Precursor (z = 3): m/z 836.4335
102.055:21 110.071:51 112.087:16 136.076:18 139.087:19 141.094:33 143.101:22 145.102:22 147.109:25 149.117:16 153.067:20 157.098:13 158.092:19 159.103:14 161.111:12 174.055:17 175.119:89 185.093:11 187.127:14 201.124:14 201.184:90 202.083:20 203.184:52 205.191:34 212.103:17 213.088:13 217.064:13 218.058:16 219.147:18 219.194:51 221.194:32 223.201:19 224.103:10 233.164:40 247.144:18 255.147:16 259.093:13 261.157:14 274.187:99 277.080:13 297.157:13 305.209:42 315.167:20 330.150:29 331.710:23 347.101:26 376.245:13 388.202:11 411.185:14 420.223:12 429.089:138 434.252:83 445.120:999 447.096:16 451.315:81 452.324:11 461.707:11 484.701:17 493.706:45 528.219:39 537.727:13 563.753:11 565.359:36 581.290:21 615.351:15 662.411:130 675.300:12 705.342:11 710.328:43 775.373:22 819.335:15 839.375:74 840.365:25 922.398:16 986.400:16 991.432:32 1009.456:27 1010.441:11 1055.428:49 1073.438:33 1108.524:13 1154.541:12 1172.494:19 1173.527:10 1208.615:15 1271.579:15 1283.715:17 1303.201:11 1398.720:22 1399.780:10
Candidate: (itraq8)-EM(ox)EEM(ox)SVVFISNLPNK(itraq8)
P(correct): 99%
Theoretical neutral mass: 2506.2909 Da
Precursor mass error: -4.9 ppm
Intensity explained: 22%
Backbone bonds with an ion: 11 of 15
Marked peaks: 662.411 [y3] | 434.252 [b1] | 451.315 [y1] | 839.375 [b4] | 1055.428 [b6-H2O] | 710.328 [b3] | 305.209 [intact tag] | 565.359 [y2] | 1073.438 [b6] | 840.365 [b4 13C] | 331.710 [y3++] | 775.373 [b4-CH4SO] | 581.290 [b2] | 102.055 [imm E] | 1172.494 [b7] | 922.398 [b5-CH4SO] | 986.400 [b5] | 1271.579 [b8] | 452.324 [y1 13C]

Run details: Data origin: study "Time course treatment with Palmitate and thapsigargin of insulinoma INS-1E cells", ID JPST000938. The sample comes from Rattus rattus. Conditions of this sample: material: INS-1E insulinoma cells; strain: INS-1E. Proteins were proteolysed with trypsin. MS/MS on LTQ Orbitrap Velos, fragmentation by HCD.